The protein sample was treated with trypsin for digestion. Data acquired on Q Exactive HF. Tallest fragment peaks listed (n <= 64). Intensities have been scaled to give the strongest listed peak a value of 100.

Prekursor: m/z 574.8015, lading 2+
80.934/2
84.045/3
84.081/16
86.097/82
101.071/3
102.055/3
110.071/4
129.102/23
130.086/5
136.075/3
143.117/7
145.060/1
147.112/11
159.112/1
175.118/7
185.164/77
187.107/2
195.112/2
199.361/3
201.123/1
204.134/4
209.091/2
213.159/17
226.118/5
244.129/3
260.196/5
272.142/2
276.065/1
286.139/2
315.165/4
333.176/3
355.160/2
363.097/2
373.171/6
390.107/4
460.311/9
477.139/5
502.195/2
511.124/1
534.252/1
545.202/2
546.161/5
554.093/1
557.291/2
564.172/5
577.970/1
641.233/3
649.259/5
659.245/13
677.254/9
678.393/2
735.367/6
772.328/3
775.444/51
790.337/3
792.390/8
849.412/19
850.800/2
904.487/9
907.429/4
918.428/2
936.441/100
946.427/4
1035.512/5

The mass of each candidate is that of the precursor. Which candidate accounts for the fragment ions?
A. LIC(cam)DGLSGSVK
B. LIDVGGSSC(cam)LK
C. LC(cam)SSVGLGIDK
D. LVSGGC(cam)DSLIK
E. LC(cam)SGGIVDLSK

LVSGGC(cam)DSLIK (D).

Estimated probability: 99%
Explained peaks: 84.081 is immonium K-NH3 | 86.097 is immonium L/I | 129.102 is y1-H2O | 130.086 is y1-NH3 | 145.060 is int SG | 147.112 is y1 | 159.112 is int VS-CO | 185.164 is a2 | 187.107 is int VS | 201.123 is int SL | 213.159 is b2 | 226.118 is int VSG-H2O | 244.129 is int VSG | 260.196 is y2 | 276.065 is int C(cam)D | 363.097 is int C(cam)DS | 390.107 is int GGC(cam)D | 460.311 is y4 | 735.367 is y6 | 792.390 is y7 | 849.412 is y8 | 918.428 is y9-H2O | 936.441 is y9 | 1035.512 is y10